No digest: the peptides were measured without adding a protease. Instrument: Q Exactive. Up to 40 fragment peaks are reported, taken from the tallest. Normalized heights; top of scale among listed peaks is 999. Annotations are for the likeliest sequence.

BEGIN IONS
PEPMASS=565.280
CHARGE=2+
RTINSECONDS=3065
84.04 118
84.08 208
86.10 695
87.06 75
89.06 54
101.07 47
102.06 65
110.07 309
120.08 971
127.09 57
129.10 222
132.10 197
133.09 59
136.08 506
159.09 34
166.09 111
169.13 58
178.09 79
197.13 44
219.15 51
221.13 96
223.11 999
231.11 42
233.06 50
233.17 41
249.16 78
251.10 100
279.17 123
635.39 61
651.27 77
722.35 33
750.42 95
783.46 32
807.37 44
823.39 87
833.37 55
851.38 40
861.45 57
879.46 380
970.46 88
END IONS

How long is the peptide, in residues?
9 residues.

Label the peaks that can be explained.
132.10 y1; 279.17 y2; 635.39 y5; 750.42 y6; 879.46 y7; 251.10 b2; 651.27 b5; 851.38 b7; 861.45 y7-H2O; 833.37 b7-H2O; 223.11 a2; 823.39 a7; 84.04 imm. E-H2O; 86.10 imm. L/I; 102.06 imm. E; 120.08 imm. F; 136.08 imm. Y

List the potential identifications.
SYEDRVTFL
ID confidence: 0.99

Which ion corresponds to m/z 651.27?
The signal at m/z 651.27 corresponds to b5, namely the first 5 residues (SYEDR), charge 1+.